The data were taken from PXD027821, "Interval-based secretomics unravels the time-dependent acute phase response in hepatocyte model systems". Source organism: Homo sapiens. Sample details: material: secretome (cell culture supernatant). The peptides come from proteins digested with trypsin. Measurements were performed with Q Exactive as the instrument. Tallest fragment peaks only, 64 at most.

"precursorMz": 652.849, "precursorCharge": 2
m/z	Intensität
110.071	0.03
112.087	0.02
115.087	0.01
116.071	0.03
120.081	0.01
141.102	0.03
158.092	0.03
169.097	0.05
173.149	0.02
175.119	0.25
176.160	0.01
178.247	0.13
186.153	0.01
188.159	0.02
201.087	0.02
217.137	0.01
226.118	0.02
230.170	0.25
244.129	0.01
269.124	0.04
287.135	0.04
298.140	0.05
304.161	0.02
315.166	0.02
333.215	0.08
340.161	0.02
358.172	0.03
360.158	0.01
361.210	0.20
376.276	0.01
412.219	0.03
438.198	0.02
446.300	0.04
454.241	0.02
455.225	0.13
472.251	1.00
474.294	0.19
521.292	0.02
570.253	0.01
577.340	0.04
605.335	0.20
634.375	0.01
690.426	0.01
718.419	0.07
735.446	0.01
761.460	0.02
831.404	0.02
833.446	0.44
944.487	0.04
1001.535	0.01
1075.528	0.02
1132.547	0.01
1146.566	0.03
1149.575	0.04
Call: [+229.1629]-MLMLDPAER
Estimated probability: 99%
Modified residues: a TMT 6/10/11-plex tag on the N-terminus; Monoisotopic mass: 1303.6831 Da; Intensity explained: 85%; Bond coverage: 7 of 8; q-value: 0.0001; From protein: Peripheral plasma membrane protein CASK (CASK, O14936); Residues: 256-264; Species: Homo sapiens; Precursor neutral mass: 1303.683 Da; Residues the ladder does not order: P6-A7
Peak labels: 112.087 (imm R-NH3), 141.102 (int PA-CO), 158.092 (y1-NH3), 169.097 (int PA), 175.119 (y1), 201.087 (int AE), 230.170 (intact tag), 287.135 (y2-NH3), 298.140 (int PAE), 304.161 (y2), 333.215 (a1), 358.172 (y3-NH3), 360.158 (int MLD), 361.210 (b1), 446.300 (a2), 454.241 (y4-H2O), 455.225 (y4-NH3), 472.251 (y4), 474.294 (b2), 570.253 (y5-NH3), 577.340 (a3), 605.335 (b3), 690.426 (a4), 718.419 (b4), 831.404 (y7), 833.446 (b5), 944.487 (y8), 1001.535 (b7)